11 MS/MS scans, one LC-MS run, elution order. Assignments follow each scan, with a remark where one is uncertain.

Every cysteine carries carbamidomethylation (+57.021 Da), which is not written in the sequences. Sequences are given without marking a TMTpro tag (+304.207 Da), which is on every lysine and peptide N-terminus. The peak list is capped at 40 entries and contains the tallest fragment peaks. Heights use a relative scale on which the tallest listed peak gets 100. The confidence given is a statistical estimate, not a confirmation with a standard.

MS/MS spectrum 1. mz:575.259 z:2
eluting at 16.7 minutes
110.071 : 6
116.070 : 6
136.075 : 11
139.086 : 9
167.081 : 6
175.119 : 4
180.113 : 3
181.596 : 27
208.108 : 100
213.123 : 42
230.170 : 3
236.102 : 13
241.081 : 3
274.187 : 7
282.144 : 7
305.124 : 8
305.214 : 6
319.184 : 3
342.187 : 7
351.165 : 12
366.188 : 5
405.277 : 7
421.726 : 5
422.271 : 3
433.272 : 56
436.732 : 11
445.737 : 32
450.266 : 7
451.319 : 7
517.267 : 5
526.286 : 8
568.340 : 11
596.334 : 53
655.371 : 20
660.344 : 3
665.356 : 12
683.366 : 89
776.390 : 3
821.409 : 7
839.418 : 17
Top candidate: QYSSS(ph)PP
Est. probability: 75%
Alternative assignments: QYSS(ph)SPP (20%)
Positional isomers that this scan does not fully resolve.
Annotation (best match):
- y1, 116.070
- Imm-Y, 136.075
- y2, 213.123
- y3-H3PO4, 282.144
- tag ion, 305.214
- a1, 405.277
- b1, 433.272
- a2, 568.340
- b2, 596.334
- a3, 655.371
- b3-H2O, 665.356
- b3, 683.366
- b5-H3PO4, 839.418

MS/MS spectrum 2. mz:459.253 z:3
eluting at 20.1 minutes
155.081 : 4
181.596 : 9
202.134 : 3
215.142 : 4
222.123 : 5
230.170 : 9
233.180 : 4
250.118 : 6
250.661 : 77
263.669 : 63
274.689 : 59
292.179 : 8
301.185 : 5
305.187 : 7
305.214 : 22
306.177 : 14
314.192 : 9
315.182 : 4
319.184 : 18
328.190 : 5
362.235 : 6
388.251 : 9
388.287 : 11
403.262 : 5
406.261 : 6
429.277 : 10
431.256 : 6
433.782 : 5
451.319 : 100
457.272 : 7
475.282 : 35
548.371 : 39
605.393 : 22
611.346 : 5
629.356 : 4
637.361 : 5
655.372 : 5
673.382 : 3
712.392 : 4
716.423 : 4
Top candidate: TS(ph)PTGPK
Est. probability: 95%
Alternative assignments: none close
Annotation:
- GP internal, 155.081
- y2++, 274.689
- tag ion, 305.214
- b1, 406.261
- y1, 451.319
- b2-H3PO4, 475.282
- y2, 548.371
- y3, 605.393
- b4-H3PO4, 673.382

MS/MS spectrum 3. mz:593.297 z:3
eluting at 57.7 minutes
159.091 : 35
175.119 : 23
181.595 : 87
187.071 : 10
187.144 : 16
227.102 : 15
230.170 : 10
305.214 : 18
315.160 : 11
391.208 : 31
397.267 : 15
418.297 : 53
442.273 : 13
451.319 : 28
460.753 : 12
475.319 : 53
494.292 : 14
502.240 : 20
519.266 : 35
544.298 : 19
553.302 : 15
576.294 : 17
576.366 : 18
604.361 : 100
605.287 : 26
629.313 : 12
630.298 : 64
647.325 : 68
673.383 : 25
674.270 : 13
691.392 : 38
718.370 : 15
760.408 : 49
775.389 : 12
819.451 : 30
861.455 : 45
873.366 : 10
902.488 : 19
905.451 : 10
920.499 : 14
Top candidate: LGESQTLQQFS(ph)R
Est. probability: 99%
Alternative assignments: none close
Annotation:
- y1, 175.119
- GE internal, 187.071
- tag ion, 305.214
- y3-H3PO4, 391.208
- b1, 418.297
- b2, 475.319
- y4-H3PO4, 519.266
- a3, 576.366
- b3, 604.361
- y5-H3PO4, 647.325
- b4-H2O, 673.383
- b4, 691.392
- y6-H3PO4, 760.408
- b5, 819.451
- y7-H3PO4, 861.455
- b6-H2O, 902.488
- b6, 920.499

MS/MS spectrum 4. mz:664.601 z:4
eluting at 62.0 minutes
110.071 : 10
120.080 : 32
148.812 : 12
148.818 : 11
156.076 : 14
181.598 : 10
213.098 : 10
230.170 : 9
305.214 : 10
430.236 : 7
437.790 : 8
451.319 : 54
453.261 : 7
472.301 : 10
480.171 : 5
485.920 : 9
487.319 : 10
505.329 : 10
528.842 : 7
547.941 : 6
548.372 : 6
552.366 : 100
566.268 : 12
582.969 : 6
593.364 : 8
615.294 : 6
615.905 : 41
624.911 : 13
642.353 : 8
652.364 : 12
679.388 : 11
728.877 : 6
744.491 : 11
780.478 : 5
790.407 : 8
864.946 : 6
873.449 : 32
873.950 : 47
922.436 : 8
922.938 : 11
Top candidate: KHS(ph)LEGDEGSDFITK
Est. probability: 99%
Alternative assignments: none close
Annotation:
- Imm-H, 110.071
- Imm-F, 120.080
- tag ion, 305.214
- b2++, 437.790
- y1, 451.319
- b3-H3PO4++, 472.301
- b7+++, 485.920
- b4-H3PO4++, 528.842
- b9+++, 547.941
- y2, 552.366
- b5-H3PO4++, 593.364
- b11+++, 615.294
- b5++, 642.353
- b7-H3PO4++, 679.388
- b11-H3PO4++, 873.449
- b11-H3PO4++ isotope, 873.950
- b11++, 922.436
- b11++ isotope, 922.938

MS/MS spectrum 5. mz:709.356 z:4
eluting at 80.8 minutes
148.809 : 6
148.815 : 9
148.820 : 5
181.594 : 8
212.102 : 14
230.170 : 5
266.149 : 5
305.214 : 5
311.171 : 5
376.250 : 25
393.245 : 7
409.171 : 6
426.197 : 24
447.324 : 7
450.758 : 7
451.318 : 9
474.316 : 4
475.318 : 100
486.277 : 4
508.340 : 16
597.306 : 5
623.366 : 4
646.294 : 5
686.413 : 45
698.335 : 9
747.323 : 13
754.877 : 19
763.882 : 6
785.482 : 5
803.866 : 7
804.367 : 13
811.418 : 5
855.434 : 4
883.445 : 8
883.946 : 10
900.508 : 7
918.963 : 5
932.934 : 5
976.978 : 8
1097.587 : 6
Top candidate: AVPNVDAGSIISDTERS(ph)DDGK
Est. probability: 70%
Alternative assignments: AVPNVDAGSIISDT(ph)ERSDDGK (25%)
Positional isomers that this scan does not fully resolve.
Annotation (best match):
- PN internal, 212.102
- tag ion, 305.214
- VPN internal, 311.171
- b1, 376.250
- PNVD internal, 426.197
- a2, 447.324
- y1, 451.318
- b2, 475.318
- y2, 508.340
- y8-H3PO4++, 597.306
- y3, 623.366
- y8++, 646.294
- b4, 686.413
- y10-H3PO4++, 698.335
- y10++, 747.323
- y11-H3PO4++, 754.877
- b5, 785.482
- y11++, 803.866
- y11++ isotope, 804.367
- y12-H3PO4++, 811.418
- y14-H3PO4++, 883.445
- y14-H3PO4++ isotope, 883.946
- b6, 900.508
- y15-H3PO4++, 918.963
- b9-H2O, 1097.587

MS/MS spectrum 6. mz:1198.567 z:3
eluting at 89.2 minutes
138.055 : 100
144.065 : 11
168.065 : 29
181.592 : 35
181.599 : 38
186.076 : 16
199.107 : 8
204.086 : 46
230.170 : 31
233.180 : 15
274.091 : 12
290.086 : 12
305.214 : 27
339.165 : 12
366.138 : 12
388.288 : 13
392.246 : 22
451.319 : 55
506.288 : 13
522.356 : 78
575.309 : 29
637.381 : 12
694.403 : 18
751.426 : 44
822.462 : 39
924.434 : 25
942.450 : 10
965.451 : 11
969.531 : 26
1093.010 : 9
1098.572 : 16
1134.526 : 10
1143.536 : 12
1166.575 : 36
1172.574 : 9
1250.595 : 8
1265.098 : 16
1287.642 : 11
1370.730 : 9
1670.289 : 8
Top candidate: SNSFSDEREFSAPST(ph)PTGTLEFAGGDAK
Est. probability: 30%
Alternative assignments: SNS(ph)FSDEREFSAPSTPTGTLEFAGGDAK (15%); SNSFSDEREFSAPS(ph)TPTGTLEFAGGDAK (15%); SNSFSDEREFS(ph)APSTPTGTLEFAGGDAK (10%)
Positional isomers that this scan does not fully resolve.
Annotation (best match):
- PT internal, 199.107
- tag ion, 305.214
- b1, 392.246
- y1, 451.319
- b2, 506.288
- y2, 522.356
- b3-H2O, 575.309
- y3, 637.381
- y4, 694.403
- y5, 751.426
- y6, 822.462
- b6-H2O, 924.434
- b6, 942.450
- y7, 969.531
- y8, 1098.572

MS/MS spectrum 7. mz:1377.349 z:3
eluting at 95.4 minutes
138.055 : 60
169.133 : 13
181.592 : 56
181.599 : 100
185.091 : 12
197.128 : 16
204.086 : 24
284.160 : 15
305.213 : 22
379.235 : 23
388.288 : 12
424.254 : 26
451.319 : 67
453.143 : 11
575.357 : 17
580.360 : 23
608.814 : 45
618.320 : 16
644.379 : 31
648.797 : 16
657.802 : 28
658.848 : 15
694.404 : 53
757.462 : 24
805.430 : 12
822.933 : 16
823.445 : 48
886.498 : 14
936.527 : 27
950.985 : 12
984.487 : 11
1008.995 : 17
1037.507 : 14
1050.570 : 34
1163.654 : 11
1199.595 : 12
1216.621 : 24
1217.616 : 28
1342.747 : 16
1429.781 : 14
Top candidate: RNS(ph)LESQDVLTNQEDGPSISESPVLNIENEK
Est. probability: 90%
Alternative assignments: none close
Annotation:
- PV-CO internal, 169.133
- PS internal, 185.091
- PV internal, 197.128
- SPV internal, 284.160
- tag ion, 305.213
- b4-H3PO4++, 379.235
- PVLN internal, 424.254
- y1, 451.319
- b2, 575.357
- y2, 580.360
- b8-H3PO4++, 608.814
- b3-H3PO4, 644.379
- b8-H2O++, 648.797
- b8++, 657.802
- y3, 694.404
- b4-H3PO4, 757.462
- y4-H2O, 805.430
- y12-H2O++, 822.933
- y4, 823.445
- b5-H3PO4, 886.498
- y5, 936.527
- b14-H3PO4++, 950.985
- b5, 984.487
- y6, 1050.570
- y7, 1163.654
- b8-H3PO4, 1216.621
- b8-H3PO4 isotope, 1217.616
- y9-NH3, 1342.747
- y10-NH3, 1429.781

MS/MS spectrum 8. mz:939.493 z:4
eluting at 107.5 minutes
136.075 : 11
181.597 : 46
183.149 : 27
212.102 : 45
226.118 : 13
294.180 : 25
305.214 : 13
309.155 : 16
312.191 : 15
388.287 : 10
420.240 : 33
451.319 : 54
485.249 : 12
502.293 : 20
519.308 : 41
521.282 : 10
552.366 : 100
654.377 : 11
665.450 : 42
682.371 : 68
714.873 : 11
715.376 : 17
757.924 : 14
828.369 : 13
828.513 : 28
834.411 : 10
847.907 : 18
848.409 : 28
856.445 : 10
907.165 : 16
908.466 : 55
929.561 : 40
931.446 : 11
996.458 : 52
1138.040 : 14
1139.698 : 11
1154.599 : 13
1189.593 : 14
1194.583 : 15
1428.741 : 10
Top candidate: DVYPEPPSRT(ph)PAPSPQTSLPNPITYLTK
Est. probability: 60%
Alternative assignments: DVYPEPPS(ph)RTPAPSPQTSLPNPITYLTK (25%)
Positional isomers that this scan does not fully resolve.
Annotation (best match):
- Imm-Y, 136.075
- PN internal, 212.102
- PQ internal, 226.118
- PIT-H2O internal, 294.180
- tag ion, 305.214
- PNP internal, 309.155
- PIT internal, 312.191
- b1, 420.240
- y1, 451.319
- b2, 519.308
- y2, 552.366
- a3, 654.377
- y3, 665.450
- b3, 682.371
- b10-H3PO4++, 714.873
- b10-H3PO4++ isotope, 715.376
- y4, 828.513
- b12++, 847.907
- b12++ isotope, 848.409
- b5, 908.466
- y5, 929.561
- b18-NH3++, 1138.040
- y7, 1139.698
- b8, 1189.593
- b19-NH3++, 1194.583
- b10-H3PO4, 1428.741

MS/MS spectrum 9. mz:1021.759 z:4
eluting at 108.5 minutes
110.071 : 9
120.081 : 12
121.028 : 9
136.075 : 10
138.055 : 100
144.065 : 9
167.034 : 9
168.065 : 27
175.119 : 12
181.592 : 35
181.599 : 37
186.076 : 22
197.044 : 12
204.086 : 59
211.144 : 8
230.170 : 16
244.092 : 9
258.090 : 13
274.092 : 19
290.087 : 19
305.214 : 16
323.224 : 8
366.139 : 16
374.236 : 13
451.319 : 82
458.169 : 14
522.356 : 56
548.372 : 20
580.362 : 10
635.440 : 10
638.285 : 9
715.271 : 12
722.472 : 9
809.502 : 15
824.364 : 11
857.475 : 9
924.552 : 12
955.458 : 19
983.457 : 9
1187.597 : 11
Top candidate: S(ph)PSWISENPLAANENVSPGIPCAEEQLSSIAK
Est. probability: 60%
Alternative assignments: none close
Annotation:
- tag ion, 305.214
- y1, 451.319
- PCAE internal, 458.169
- y2, 522.356
- y3, 635.440
- b3-H2O, 638.285
- PCAEEQ internal, 715.271
- y4, 722.472
- y5, 809.502
- b4-H2O, 824.364
- b5-H3PO4, 857.475
- b5, 955.458
- b8-H3PO4, 1187.597

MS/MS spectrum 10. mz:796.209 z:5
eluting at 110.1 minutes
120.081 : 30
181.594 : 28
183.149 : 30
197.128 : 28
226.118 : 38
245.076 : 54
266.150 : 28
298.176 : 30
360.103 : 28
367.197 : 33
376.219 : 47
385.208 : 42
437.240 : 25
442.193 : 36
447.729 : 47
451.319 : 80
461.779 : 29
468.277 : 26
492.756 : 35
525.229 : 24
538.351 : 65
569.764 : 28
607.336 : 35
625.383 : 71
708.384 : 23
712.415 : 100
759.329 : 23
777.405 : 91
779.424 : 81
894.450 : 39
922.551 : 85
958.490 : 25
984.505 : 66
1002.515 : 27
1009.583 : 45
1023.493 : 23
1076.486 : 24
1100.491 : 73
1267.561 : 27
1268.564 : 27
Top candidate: SNTTS(ph)PQPQTDTFSLADVPSVTPVLSPLSSSK
Est. probability: 90%
Alternative assignments: none close
Annotation:
- Imm-F, 120.081
- VP internal, 197.128
- PQ internal, 226.118
- VTP internal, 298.176
- PSVT internal, 385.208
- PQTD internal, 442.193
- y1, 451.319
- y6++, 461.779
- y2, 538.351
- b3, 607.336
- y3, 625.383
- b4, 708.384
- y4, 712.415
- b5-H3PO4, 777.405
- y6, 922.551
- b7-H3PO4, 1002.515
- y7, 1009.583
- b7, 1100.491

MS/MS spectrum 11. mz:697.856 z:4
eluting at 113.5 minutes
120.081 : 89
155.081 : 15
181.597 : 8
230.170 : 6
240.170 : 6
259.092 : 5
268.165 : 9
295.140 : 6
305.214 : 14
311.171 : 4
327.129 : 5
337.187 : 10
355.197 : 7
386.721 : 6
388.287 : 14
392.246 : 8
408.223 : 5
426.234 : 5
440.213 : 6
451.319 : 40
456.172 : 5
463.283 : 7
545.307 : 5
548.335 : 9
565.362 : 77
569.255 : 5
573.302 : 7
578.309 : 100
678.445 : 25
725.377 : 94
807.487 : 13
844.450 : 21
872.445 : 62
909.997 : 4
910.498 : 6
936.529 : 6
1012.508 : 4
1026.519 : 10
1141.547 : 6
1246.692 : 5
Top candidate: SADFFPGLSAFLS(ph)QEEINK
Est. probability: 70%
Alternative assignments: SADFFPGLS(ph)AFLSQEEINK (30%)
Positional isomers that this scan does not fully resolve.
Annotation (best match):
- Imm-F, 120.081
- PG internal, 155.081
- EE internal, 259.092
- PGL internal, 268.165
- tag ion, 305.214
- PGLS internal, 355.197
- b1, 392.246
- PGLSA internal, 426.234
- y1, 451.319
- b2, 463.283
- y2-NH3, 548.335
- y2, 565.362
- PGLSAF internal, 573.302
- b3, 578.309
- y3, 678.445
- b4, 725.377
- y4, 807.487
- a5, 844.450
- b5, 872.445
- y14-H3PO4++, 909.997
- y14-H3PO4++ isotope, 910.498
- y5, 936.529
- b7, 1026.519
- y8-H3PO4, 1246.692

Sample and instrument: The sample analysed here came from Mus musculus. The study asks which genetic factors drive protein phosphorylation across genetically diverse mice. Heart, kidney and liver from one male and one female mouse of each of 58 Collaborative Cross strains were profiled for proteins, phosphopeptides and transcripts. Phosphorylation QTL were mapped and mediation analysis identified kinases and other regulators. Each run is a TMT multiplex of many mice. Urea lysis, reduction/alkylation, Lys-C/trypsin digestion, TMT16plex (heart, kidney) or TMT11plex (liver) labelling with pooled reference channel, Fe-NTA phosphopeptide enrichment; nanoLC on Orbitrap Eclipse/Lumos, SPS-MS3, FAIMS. The sample: strain: Collaborative Cross strains (mixed in multiplex); material: heart; treatment: fasted 6 hours; extract: Fe-NTA phosphopeptide enrichment; multiplexed samples: male and female mice of 58 Collaborative Cross strains plus pooled reference. Enzyme: trypsin. MS2 fragmentation method: HCD.